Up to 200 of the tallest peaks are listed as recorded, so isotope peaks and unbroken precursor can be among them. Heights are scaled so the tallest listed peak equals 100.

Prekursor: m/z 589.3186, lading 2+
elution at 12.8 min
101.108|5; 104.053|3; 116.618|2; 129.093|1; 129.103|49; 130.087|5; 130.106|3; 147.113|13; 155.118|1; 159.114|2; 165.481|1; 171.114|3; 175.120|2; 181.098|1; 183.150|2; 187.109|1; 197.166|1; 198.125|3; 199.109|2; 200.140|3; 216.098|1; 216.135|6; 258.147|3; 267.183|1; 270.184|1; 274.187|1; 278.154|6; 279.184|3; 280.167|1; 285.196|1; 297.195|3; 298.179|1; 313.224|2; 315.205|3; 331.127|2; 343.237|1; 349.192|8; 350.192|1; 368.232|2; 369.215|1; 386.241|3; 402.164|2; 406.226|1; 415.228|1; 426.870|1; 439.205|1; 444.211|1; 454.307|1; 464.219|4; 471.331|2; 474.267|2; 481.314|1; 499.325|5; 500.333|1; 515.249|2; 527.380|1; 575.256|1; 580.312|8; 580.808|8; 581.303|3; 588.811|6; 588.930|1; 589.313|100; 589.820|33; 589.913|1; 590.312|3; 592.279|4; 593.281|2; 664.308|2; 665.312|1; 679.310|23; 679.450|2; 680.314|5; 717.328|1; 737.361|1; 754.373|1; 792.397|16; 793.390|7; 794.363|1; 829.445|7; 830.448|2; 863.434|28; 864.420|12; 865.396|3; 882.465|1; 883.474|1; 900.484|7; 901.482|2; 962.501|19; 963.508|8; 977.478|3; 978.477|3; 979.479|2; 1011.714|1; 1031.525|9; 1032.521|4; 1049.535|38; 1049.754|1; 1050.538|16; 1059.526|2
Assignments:
ion	m/z
y1 +K	147.113
y2 +M	278.154
y3 +A	349.192
y4 +D	464.219
y5 +Q	592.279
y6 +S	679.310
y7 +L	792.397
y8 +A	863.434
y9 +V	962.501
y10 +S	1049.535
b2 +KS	216.135
b3 +V	315.205
b4 +A	386.241
b5 +L	499.325
b8 +SQD	829.445
b8++	415.228
b9 +A	900.484
b10 +M	1031.525
y1-H2O	129.103
y1-NH3	130.087
y5-NH3	575.256
b2-H2O	198.125
b2-NH3	199.109
b3-H2O	297.195
b3-NH3	298.179
b4-H2O	368.232
b4-NH3	369.215
b5-H2O	481.314
b9-H2O	882.465
a1	101.108
a5	471.331
parent-H2O++	580.312
parent-NH3++	580.808
int. SV-CO	159.114
int. VA	171.114
int. SV	187.109
int. SQ	216.098
int. SVA	258.147
int. SQD	331.127
int. SQDA	402.164
int. LSQD	444.211
imm M	104.053
y1-H2O M+1	130.106
y3 M+1	350.192
y5 M+1	593.281
y6 M+1	680.314
b8 M+1	830.448
b9-H2O M+1	883.474
b9 M+1	901.482
y9 M+1	963.508
b10 M+1	1032.521
y10 M+1	1050.538
Candidate peptides:
- KSVALSQDAMK	99%
Modified residues: none
Protein match: Molecular chaperone Skp (C3Y92_03375, A0A4P6HIT8)
Protein positions: 76-86
Order not fixed by the main ion series: none

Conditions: Recorded for this sample: material: cells; genotype: wild type; treatment: electron donor: methanol; dose: 20 mM; medium: sulfate basal medium with cobalt and vitamin B12; time: mid-exponential phase. Proteolytic enzyme: trypsin. Spectra were recorded on Orbitrap Exploris 480 using HCD fragmentation.